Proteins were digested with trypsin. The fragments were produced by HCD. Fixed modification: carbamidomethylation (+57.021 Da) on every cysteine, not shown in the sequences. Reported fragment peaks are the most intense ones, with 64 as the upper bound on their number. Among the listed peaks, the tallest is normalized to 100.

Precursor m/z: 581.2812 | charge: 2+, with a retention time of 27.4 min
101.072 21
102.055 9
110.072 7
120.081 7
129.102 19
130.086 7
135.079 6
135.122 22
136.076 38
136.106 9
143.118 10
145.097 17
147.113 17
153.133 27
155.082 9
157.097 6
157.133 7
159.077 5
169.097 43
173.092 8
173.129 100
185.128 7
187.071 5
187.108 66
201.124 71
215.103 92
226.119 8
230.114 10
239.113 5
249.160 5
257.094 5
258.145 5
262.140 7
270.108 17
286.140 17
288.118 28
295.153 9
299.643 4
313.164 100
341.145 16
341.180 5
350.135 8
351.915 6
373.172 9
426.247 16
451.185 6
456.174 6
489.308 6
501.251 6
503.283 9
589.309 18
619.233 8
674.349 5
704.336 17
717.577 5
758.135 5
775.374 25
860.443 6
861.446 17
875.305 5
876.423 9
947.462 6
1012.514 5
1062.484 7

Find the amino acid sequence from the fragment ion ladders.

Given a precursor m/z of 581.2812 and a charge of 2+, the neutral mass equals 1160.548 Da.

We read the y series from the C-terminus, starting from water plus a proton (19.018):
y1 153.133: +134.115 = K(+6.02)
y2 313.164: +160.031 = C(+57.02)
y3 426.247: +113.083 = L/I
y4 589.309: +163.062 = Y
y5 704.336: +115.027 = D
y6 775.374: +71.038 = A
y7 876.423: +101.049 = T
y8 947.462: +71.039 = A
y9 1062.484: +115.022 = D
Delta (MH+ - last y): 99.07 = V

Reading the b ions from the N-terminus, with a proton (1.007) as the start:
b2 215.103: +214.096 = possibly D + V
b3 286.140: +71.037 = A

The peptide assignment is VDATADYICK[Label:13C(6)], for which the calculated mass is 1160.548 Da. The steps do not tell L from I, so the letters chosen there are not shown by the ladders.

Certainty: 0.99
Peak labels: {"135.122": "y1-H2O", "136.076": "Y immonium", "136.106": "y1-NH3", "145.097": "AT-CO internal", "153.133": "y1", "155.082": "AT-H2O internal", "159.077": "DA-CO internal", "173.092": "AT internal", "187.071": "DA internal", "187.108": "a2", "215.103": "b2", "258.145": "a3", "270.108": "DAT-H2O internal", "286.140": "b3", "288.118": "DAT internal", "295.153": "y2-H2O", "313.164": "y2", "350.135": "ADY internal", "426.247": "y3", "451.185": "TADY internal", "589.309": "y4", "704.336": "y5", "775.374": "y6", "876.423": "y7", "947.462": "y8", "1062.484": "y9"}